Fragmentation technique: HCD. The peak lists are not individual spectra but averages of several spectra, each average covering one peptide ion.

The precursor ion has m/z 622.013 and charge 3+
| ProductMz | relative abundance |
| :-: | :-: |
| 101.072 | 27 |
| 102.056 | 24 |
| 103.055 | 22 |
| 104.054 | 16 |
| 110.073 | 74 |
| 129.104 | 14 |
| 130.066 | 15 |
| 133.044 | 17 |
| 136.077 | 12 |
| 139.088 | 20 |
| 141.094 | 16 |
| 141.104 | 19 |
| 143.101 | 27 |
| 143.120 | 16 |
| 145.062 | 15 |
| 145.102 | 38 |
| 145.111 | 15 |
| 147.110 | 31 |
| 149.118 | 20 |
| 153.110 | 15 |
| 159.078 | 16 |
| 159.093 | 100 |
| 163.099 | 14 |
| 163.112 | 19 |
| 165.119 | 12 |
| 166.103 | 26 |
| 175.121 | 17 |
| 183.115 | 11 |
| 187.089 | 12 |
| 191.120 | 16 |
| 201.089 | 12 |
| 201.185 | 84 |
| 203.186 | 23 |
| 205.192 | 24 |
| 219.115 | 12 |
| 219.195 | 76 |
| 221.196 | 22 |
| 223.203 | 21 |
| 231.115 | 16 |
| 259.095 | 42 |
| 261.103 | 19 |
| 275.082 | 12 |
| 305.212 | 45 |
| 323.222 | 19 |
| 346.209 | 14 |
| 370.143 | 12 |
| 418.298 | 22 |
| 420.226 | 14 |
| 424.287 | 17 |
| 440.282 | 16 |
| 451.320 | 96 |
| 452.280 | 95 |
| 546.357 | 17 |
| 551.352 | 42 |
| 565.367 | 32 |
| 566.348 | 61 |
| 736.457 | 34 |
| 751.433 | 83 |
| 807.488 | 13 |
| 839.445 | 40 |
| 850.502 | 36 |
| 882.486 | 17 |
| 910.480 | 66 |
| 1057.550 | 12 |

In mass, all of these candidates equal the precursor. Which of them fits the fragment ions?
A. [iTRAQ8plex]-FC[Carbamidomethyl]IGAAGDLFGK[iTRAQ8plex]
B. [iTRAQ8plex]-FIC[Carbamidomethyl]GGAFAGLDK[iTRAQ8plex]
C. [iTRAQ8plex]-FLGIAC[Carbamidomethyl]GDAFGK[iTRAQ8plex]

It's B: [iTRAQ8plex]-FIC[Carbamidomethyl]GGAFAGLDK[iTRAQ8plex]. Matched b and y ions per candidate: 2 for A, 9 for B and 3 for C.

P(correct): 99%
Identified fragments:
451.320 → y1 +K[iTRAQ8plex]
566.348 → y2 +D
736.457 → y4 +GL
807.488 → y5 +A
452.280 → b1 +[iTRAQ8plex]-F
565.367 → b2 +I
839.445 → b5 +C[Carbamidomethyl]GG
910.480 → b6 +A
1057.550 → b7 +F
424.287 → a1
882.486 → a6
275.082 → int. C[Carbamidomethyl]GG
133.044 → imm(C(cam))
305.212 → intact tag